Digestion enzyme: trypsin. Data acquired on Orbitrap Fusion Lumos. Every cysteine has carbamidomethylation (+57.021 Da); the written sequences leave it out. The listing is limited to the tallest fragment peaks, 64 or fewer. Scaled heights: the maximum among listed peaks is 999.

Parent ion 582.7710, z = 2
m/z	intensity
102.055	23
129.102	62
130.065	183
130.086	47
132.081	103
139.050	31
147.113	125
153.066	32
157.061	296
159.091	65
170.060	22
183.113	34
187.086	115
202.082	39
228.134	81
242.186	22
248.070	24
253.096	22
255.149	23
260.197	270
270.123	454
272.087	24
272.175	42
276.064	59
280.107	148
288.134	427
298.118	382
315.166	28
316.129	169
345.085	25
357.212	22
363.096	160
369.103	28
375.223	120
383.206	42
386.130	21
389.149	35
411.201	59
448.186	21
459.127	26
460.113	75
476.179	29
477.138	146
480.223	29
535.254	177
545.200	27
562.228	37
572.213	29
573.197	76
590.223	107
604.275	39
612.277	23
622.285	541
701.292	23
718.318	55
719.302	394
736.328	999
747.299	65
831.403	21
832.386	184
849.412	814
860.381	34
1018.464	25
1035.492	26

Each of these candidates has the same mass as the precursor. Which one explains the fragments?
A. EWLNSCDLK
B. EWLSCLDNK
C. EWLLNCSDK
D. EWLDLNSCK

It is A, EWLNSCDLK.

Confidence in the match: confident, 99%
Peaks accounted for: [(102.055, "a(1)+"), (129.102, "y(1)-H2O+"), (130.086, "y(1)-NH3+"), (147.113, "y(1)+"), (159.091, "imm. W"), (202.082, "int(NS)"), (228.134, "int(LN)"), (242.186, "y(2)-H2O+"), (248.070, "int(SC)"), (260.197, "y(2)+"), (276.064, "int(CD)"), (288.134, "a(2)+"), (298.118, "b(2)-H2O+"), (315.166, "int(LNS)"), (316.129, "b(2)+"), (345.085, "int(SCD-H2O)"), (357.212, "y(3)-H2O+"), (363.096, "int(SCD)"), (375.223, "y(3)+"), (389.149, "int(CDL)"), (411.201, "b(3)-H2O+"), (476.179, "int(SCDL)"), (477.138, "int(NSCD)"), (535.254, "y(4)+"), (604.275, "y(5)-H2O+"), (612.277, "b(5)-H2O+"), (622.285, "y(5)+"), (718.318, "y(6)-H2O+"), (719.302, "y(6)-NH3+"), (736.328, "y(6)+"), (831.403, "y(7)-H2O+"), (832.386, "y(7)-NH3+"), (849.412, "y(7)+"), (1018.464, "y(8)-NH3+"), (1035.492, "y(8)+")]